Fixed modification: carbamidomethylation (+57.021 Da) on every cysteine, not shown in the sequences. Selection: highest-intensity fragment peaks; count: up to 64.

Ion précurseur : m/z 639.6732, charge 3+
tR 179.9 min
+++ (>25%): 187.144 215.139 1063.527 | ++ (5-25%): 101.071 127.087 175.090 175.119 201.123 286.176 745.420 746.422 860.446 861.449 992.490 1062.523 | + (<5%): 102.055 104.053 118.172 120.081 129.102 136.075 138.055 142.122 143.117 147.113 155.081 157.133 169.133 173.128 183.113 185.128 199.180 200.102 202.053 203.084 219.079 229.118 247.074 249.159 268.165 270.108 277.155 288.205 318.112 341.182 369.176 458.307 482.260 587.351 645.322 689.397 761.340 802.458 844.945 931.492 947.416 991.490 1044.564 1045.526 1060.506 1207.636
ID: VEPGDVIYIEANSGAVKR
Match confidence: very likely
Molecular formula: C84H137N23O28
Explained intensity: 9%
Bond coverage: 6 of 17
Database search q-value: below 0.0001
Protein: RuvB-like helicase (TRIADDRAFT_50758, B3S640)
Residues: 185-202
Measured neutral mass: 1915.998 Da
Order taken from the database: V1-E2, P3-I7, A11-K17
Explained peaks:
- 102.055: imm(E)
- 136.075: imm(Y)
- 175.119: y1
- 201.123: a2
- 229.118: b2
- 802.458: y8
- 844.945: y16^2
- 931.492: y9
- 1044.564: y10
- 1207.636: y11

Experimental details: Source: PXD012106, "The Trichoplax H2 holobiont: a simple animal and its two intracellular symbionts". Sample source (organism): Trichoplax sp. H2. Sample details: material: whole animals. Enzymatic digestion was performed using trypsin. These are HCD spectra acquired on Q Exactive.